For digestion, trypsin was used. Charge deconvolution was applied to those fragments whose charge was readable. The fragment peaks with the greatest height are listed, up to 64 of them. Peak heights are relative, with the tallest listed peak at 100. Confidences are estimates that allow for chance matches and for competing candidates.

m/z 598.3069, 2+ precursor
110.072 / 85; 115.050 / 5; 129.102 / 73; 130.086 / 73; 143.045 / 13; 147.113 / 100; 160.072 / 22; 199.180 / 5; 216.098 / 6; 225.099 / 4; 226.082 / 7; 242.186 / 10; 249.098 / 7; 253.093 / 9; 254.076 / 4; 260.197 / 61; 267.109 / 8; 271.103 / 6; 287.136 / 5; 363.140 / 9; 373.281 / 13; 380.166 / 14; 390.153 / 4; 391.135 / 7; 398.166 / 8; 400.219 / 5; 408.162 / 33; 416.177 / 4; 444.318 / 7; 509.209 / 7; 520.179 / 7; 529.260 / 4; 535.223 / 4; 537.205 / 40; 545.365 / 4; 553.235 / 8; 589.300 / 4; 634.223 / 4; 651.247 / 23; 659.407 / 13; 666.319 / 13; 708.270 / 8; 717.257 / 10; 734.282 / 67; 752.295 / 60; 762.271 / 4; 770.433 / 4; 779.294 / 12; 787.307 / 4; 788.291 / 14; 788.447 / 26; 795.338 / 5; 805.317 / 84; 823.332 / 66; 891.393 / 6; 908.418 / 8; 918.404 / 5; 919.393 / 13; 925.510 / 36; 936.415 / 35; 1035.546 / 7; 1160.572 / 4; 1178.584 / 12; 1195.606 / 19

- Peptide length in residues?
  It has 10 residues.

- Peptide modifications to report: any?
  Affirmative: formylation on the N-terminus.

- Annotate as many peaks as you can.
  [(110.072, "imm. H"), (115.050, "a1"), (129.102, "y1-H2O"), (130.086, "y1-NH3"), (143.045, "b1"), (147.113, "y1"), (216.098, "int. NT"), (242.186, "y2-H2O"), (249.098, "int. HE-H2O"), (253.093, "b2-H2O"), (254.076, "b2-NH3"), (260.197, "y2"), (267.109, "int. HE"), (271.103, "b2"), (287.136, "int. NTA"), (373.281, "y3"), (380.166, "a3"), (390.153, "b3-H2O"), (391.135, "b3-NH3"), (400.219, "int. NTAL"), (408.162, "b3"), (416.177, "int. ENTA"), (444.318, "y4"), (509.209, "a4"), (520.179, "b4-NH3"), (537.205, "b4"), (545.365, "y5"), (589.300, "p-H2O++"), (634.223, "b5-NH3"), (651.247, "b5"), (659.407, "y6"), (734.282, "b6-H2O"), (752.295, "b6"), (770.433, "y7-H2O"), (788.447, "y7"), (795.338, "a7"), (805.317, "b7-H2O"), (823.332, "b7"), (908.418, "a8"), (918.404, "b8-H2O"), (919.393, "b8-NH3"), (925.510, "y8"), (936.415, "b8"), (1195.606, "p")]

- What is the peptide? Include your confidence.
  [+27.9949]-NQHENTALLK
Match confidence: 90%
Competing matches: none

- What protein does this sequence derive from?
  Large ribosomal subunit protein eL33 (LOC118262915, Q962S9, Spodoptera frugiperda), residues 66 to 75 (shared; other genes: 1).

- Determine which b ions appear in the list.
  b1, b2, b3, b4, b5, b6, b7 and b8.

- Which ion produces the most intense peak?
  The peak at m/z 147.113 belongs to y1, i.e. the last residue (K), charge 1+.

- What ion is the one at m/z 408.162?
  For m/z 408.162, the assignment is b3: the first 3 residues (NQH), charge 1+.